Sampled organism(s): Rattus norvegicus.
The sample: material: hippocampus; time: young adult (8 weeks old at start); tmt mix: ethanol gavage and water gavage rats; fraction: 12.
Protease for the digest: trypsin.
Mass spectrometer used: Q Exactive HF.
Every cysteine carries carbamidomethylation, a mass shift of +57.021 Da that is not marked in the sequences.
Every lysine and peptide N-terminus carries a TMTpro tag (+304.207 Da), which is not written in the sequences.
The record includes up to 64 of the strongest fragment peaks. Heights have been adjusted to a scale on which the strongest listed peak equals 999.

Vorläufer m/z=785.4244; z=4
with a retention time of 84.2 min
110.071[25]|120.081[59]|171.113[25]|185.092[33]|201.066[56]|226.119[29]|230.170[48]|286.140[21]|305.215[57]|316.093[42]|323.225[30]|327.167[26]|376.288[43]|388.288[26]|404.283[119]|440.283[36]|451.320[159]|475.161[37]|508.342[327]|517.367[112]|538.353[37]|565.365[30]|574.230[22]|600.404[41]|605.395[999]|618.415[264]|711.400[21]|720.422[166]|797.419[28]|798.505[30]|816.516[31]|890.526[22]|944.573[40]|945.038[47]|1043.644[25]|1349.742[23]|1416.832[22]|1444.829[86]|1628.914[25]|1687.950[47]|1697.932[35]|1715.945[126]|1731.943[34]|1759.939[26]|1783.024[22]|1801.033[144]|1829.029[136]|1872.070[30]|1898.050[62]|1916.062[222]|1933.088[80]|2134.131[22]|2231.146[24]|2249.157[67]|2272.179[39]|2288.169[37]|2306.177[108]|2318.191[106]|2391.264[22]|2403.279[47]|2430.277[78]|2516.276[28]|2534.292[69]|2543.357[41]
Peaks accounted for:
mz,ion
451.320,y_1
508.342,y_2
605.395,y_3
720.422,y_4
890.526,y_6
404.283,b_1
517.367,b_2
618.415,b_3
816.516,b_5
944.573,b_6
1043.644,b_7
1444.829,b_10
1628.914,b_12
1715.945,b_13
1829.029,b_14
1916.062,b_15
2134.131,b_16
2249.157,b_17
2306.177,b_18
2534.292,b_20
600.404,b_3-H2O
798.505,b_5-H2O
1697.932,b_13-H2O
1898.050,b_15-H2O
2231.146,b_17-H2O
2288.169,b_18-H2O
2516.276,b_20-H2O
376.288,a_1
1416.832,a_10
1687.950,a_13
1801.033,a_14
171.113,internal GL
185.092,internal PS
286.140,internal DGL
327.167,internal PTQ
305.215,tag ion
Shortlist:
1. VLTPTQVMNRPSSISW(diox)DGLDPGK - fairly high, 90%
Mods: dioxidation on W16
Elemental formula: C125[13C]14H226N32[15N]4O43S
Monoisotopic mass: 3137.6676 Da
Bond coverage: 18 of 22
Organism: Rattus norvegicus